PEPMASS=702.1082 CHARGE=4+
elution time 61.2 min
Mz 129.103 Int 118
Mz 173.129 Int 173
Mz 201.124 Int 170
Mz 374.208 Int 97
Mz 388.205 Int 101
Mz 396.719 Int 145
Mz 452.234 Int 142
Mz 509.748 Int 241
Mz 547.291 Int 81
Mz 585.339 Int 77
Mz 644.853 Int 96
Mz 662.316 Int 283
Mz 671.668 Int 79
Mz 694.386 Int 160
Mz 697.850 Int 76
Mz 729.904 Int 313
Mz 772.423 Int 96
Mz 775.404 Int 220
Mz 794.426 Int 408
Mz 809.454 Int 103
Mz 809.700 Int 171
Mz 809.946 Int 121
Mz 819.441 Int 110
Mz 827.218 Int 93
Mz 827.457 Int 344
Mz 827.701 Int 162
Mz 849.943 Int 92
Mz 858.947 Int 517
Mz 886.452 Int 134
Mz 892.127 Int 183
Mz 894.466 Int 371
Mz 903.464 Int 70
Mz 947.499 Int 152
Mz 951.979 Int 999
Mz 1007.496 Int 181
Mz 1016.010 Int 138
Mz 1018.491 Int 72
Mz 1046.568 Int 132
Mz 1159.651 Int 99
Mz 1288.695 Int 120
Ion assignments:
ion	m/z
y4	585.34
y6	819.44
y7	947.50
y8	1046.57
y9	1159.65
y10	1288.70
y10++	644.85
y11++	694.39
y12++	729.90
y13++	794.43
y14++	858.95
y15++	894.47
y16++	951.98
y17++	1016.01
y23+++	892.13
b5	547.29
b6	662.32
b7	775.40
b7++	388.21
b8	903.46
b8++	452.23
b9	1018.49
b9++	509.75
y1-H2O	129.10
y14-H2O++	849.94
y17-NH3++	1007.50
parent-NH3++++	697.85
int TV-CO	173.13
int TV	201.12
Top candidate: MSKTVDLQDAEEAVELVQYAYFKK
Confidence: 99%
Close rivals: n/a
Modified residues: none; Chemical formula: C126H197N29O41S; Calculated mass: 2804.3942 Da; Explained intensity: 79%; Precursor neutral mass: 2804.404 Da; Residues the ladder does not order: S2-V5, Y19-A20, Y21-K24

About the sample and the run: In terms of species, the sample is from Homo sapiens. Enzyme: trypsin. The spectra were recorded with HCD fragmentation.